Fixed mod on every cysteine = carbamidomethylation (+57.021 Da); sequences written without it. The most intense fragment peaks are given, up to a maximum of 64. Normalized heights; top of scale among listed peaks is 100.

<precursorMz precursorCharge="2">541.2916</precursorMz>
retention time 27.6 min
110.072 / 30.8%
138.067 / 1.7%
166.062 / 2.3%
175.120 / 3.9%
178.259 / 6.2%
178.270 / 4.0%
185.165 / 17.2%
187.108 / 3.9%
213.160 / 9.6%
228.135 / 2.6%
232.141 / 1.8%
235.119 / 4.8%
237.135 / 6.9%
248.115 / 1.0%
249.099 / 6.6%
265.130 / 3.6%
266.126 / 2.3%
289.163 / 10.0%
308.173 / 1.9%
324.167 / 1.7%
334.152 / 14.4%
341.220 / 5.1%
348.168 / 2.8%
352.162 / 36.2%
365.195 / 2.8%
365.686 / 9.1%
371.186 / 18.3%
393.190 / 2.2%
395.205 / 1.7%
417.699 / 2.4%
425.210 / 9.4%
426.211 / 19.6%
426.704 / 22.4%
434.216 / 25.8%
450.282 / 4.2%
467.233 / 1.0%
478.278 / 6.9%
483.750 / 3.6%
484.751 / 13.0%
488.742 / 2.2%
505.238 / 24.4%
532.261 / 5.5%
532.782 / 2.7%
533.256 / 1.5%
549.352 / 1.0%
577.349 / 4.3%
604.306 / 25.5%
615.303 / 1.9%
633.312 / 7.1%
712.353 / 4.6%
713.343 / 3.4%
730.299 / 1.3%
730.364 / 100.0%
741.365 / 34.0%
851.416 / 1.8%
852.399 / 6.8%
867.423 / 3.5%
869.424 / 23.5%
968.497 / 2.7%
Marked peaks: Imm-H at 110.07 | y1 at 175.12 | a2 at 185.17 | int VS at 187.11 | b2 at 213.16 | int VQ at 228.14 | int HV at 237.14 | int QH at 266.13 | y2 at 289.16 | int HVS at 324.17 | b3 at 341.22 | int VQH at 365.20 | y6^2 at 371.19 | y7-H2O^2 at 426.21 | y7-NH3^2 at 426.70 | a4 at 450.28 | b4 at 478.28 | y8^2 at 484.75 | y4 at 505.24 | parent-NH3^2 at 532.78 | a5 at 549.35 | b5 at 577.35 | y5 at 604.31 | y6 at 741.37 | y7-H2O at 851.42 | y7-NH3 at 852.40 | y7 at 869.42 | y8 at 968.50
Interpretation: IVQHVSENR - 99%
PTMs: none
Theoretical neutral mass: 1080.5676 Da
Error: +1.0 ppm
Bond coverage: 7 of 8
Protein match: Galactosyltransferase protein (pssJ, Q2K5A4)
Likely co-fragmented peptide: DVHPTHYGR, 2+, precursor 541.26. Ions: y2 at 232.14 | b3 at 352.16 | y3 at 395.21 | y4 at 532.26 | y5 at 633.31 | y6 at 730.36 | y7 at 867.42

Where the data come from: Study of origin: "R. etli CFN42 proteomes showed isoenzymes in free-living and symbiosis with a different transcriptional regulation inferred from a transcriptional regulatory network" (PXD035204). Source organism: Rhizobium etli CFN 42. The sample: strain: CFN42; material: free-living cells; setting: free-living culture; time: 6 h growth; medium: minimal medium with ammonium chloride and succinate. Proteins were cut into peptides with trypsin. Precursors were fragmented using HCD; instrument: LTQ.